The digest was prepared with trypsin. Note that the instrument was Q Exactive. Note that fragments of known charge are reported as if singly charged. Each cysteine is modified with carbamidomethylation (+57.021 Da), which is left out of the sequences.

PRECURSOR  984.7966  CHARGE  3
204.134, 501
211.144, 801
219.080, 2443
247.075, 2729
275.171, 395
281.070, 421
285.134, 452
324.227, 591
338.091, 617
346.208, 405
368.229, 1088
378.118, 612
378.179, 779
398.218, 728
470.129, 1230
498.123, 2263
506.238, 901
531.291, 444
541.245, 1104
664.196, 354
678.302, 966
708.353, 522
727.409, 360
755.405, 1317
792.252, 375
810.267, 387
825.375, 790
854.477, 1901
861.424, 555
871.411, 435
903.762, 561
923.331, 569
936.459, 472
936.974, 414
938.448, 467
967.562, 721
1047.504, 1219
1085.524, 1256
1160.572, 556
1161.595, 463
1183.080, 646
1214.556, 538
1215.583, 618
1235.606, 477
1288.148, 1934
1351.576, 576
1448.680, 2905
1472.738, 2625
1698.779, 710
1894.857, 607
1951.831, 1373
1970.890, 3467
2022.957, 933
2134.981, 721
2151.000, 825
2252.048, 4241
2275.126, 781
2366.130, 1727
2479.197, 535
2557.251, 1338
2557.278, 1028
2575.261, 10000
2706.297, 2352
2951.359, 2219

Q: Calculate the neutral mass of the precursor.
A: Mass (neutral) 2951.368 Da, computed as (m/z − 1.00728) × 3.

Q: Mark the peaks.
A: 2575.261 is y(21), 2252.048 is y(18), 1448.680 is y(11), 247.075 is b(2), 219.080 is a(2), 2706.297 is y(22), 1288.148 is y(21)++, 2557.251 is y(21)-H2O, 1085.524 is y(8), 541.245 is y(4), 678.302 is y(5), 2022.957 is y(16), 2151.000 is y(17), 211.144 is internal PL, 825.375 is y(6), 378.179 is y(3), 398.218 is internal LFH, 1183.080 is y(19)++, 378.118 is b(3), 1894.857 is y(15), 324.227 is internal PLL, 1214.556 is y(9), 938.448 is y(7), 285.134 is internal FH

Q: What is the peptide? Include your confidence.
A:
- DMMPLLTQKEETSPHEFLFHYCAK (confidence 0.99)

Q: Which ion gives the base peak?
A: What appears at m/z 2575.261 is y(21), namely the last 21 residues (PLLTQKEETSPHEFLFHYCAK), charge 1+.

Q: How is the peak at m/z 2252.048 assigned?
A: Assignment for m/z 2252.048: y(18), i.e. the last 18 residues (TQKEETSPHEFLFHYCAK), charge 1+.